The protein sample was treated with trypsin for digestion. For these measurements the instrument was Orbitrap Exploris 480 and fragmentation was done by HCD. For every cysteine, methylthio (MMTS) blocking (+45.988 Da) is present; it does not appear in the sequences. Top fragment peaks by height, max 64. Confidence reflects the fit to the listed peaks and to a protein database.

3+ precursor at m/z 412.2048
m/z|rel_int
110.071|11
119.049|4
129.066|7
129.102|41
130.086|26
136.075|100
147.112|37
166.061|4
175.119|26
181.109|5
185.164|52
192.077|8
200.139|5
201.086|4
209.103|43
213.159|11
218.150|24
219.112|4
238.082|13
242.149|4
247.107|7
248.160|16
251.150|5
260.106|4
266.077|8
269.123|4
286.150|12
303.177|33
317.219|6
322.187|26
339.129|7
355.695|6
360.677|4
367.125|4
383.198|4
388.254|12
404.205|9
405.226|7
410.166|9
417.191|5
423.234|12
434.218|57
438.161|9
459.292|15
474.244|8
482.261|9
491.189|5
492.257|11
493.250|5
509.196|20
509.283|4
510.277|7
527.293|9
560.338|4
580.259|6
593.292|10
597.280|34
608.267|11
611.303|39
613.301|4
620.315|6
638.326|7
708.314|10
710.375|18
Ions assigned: 175.119 (y1 +R); 303.177 (y2 +Q); 434.218 (y3 +M); 597.280 (y4 +Y); 209.103 (b2 +AH); 322.187 (b3 +L); 423.234 (b4 +T); 638.326 (b6 +SQ); 286.150 (y2-NH3); 417.191 (y3-NH3); 580.259 (y4-NH3); 708.314 (y5-NH3); 405.226 (b4-H2O); 492.257 (b5-H2O); 620.315 (b6-H2O); 181.109 (a2); 251.150 (internal HL); 260.106 (internal MQ); 110.071 (imm. H); 136.075 (imm. Y)
Shortlist:
#1 AHLTSQYMQR [firm, 99%]
Molecular formula: C52H83N17O16S | Calculated mass: 1233.5924 Da | Precursor error: +0.1 ppm | Share of listed intensity explained: 45% | Stretches of unproven order: A1-H2, S5-Q6